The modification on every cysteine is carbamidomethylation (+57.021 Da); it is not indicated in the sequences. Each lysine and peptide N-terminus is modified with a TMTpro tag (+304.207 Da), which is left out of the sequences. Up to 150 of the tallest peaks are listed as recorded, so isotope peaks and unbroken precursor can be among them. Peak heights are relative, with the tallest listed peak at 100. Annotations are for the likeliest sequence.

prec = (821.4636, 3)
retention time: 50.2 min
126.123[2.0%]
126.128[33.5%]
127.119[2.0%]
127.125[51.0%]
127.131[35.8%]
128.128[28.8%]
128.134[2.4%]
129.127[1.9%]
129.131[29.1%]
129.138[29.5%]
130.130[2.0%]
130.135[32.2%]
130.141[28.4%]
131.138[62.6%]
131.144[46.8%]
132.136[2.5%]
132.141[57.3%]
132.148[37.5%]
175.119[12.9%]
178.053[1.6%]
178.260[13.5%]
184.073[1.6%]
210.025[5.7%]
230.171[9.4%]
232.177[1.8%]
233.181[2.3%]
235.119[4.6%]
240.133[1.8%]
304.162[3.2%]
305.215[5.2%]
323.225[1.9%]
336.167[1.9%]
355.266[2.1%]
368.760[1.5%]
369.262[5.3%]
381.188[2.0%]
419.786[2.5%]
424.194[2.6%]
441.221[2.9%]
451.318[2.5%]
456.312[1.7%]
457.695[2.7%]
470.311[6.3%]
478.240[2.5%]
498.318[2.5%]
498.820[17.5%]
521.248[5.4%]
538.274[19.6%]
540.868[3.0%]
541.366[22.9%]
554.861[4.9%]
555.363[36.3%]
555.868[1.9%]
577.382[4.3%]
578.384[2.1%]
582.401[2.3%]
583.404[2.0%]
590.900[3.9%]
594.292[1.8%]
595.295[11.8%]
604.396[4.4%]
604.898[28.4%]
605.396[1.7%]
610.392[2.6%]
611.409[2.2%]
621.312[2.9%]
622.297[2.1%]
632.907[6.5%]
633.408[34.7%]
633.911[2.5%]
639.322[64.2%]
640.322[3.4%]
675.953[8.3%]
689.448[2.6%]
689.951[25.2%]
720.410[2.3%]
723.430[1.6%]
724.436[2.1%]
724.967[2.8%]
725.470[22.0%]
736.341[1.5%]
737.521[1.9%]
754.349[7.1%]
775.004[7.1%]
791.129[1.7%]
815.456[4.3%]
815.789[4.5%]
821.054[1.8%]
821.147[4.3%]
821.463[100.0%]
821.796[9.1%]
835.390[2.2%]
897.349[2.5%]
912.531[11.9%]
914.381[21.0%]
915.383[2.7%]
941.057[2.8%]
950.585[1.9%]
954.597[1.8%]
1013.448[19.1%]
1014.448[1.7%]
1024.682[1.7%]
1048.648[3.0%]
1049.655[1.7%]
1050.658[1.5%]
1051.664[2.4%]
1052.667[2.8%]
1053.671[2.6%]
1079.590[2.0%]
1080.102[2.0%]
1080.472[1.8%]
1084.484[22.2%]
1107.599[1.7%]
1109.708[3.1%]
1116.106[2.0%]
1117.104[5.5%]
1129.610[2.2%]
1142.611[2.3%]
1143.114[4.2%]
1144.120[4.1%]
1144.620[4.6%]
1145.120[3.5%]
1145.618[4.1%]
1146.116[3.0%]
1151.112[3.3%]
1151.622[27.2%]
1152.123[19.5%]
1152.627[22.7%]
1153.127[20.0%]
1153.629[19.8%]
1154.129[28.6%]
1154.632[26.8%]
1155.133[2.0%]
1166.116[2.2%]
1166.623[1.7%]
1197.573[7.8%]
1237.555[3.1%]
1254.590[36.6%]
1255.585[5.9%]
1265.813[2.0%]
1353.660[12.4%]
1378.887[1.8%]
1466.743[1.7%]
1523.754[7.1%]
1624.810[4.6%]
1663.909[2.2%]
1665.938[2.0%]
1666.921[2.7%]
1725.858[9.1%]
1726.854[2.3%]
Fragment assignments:
175.12 y_1 +R
304.16 y_2 +E
441.22 y_3 +H
538.27 y_4 +P
639.32 y_5 +T
754.35 y_6 +D
914.38 y_7 +C
457.70 y_7 2+
1013.45 y_8 +V
1084.48 y_9 +A
1197.57 y_10 +L
1254.59 y_11 +G
1353.66 y_12 +V
1466.74 y_13 +L
1523.75 y_14 +G
1624.81 y_15 +T
1725.86 y_16 +T
737.52 b_1 +K
369.26 b_1 2+
419.79 b_2 2+ +T
470.31 b_3 2+ +T
498.82 b_4 2+ +G
555.36 b_5 2+ +L
604.90 b_6 2+ +V
1265.81 b_7 +G
633.41 b_7 2+
1378.89 b_8 +L
689.95 b_8 2+
725.47 b_9 2+ +A
775.00 b_10 2+ +V
912.53 b_12 2+ +CD
424.19 y_3-NH3
521.25 y_4-NH3
621.31 y_5-H2O
622.30 y_5-NH3
736.34 y_6-H2O
897.35 y_7-NH3
1237.56 y_11-NH3
815.46 parent-H2O 3+
821.46 parent 3+
235.12 internal PH
336.17 internal TPH
305.22 intact tag
126.12 tag reporter
126.13 tag reporter
127.12 tag reporter
127.13 tag reporter
127.13 tag reporter
128.13 tag reporter
128.13 tag reporter
129.13 tag reporter
129.13 tag reporter
129.14 tag reporter
130.13 tag reporter
130.14 tag reporter
130.14 tag reporter
131.14 tag reporter
131.14 tag reporter
132.14 tag reporter
132.14 tag reporter
132.15 tag reporter
555.87 b_5 2+ isotope
605.40 b_6 2+ isotope
633.91 b_7 2+ isotope
640.32 y_5 isotope
815.79 parent-H2O 3+ isotope
821.80 parent 3+ isotope
915.38 y_7 isotope
1014.45 y_8 isotope
1255.59 y_11 isotope
1726.85 y_16 isotope
Top candidate: KTTGLVGLAVCDTPHER
Confidence in the match: confident, 99%
Calculated mass: 2461.3608 Da
Precursor mass error: +3.3 ppm
Cleavages seen: 16 of 16
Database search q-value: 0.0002
Source protein: NADH dehydrogenase [ubiquinone] 1 alpha subcomplex subunit 5 (Ndufa5, Q9CPP6)
Measured neutral mass: 2461.369 Da

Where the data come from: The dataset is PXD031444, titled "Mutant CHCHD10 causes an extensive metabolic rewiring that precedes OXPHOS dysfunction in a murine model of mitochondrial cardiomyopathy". The sample was taken from Mus musculus. The sample: material: heart. The proteins underwent trypsin digestion. Which instrument and fragmentation? Orbitrap Fusion Lumos and HCD.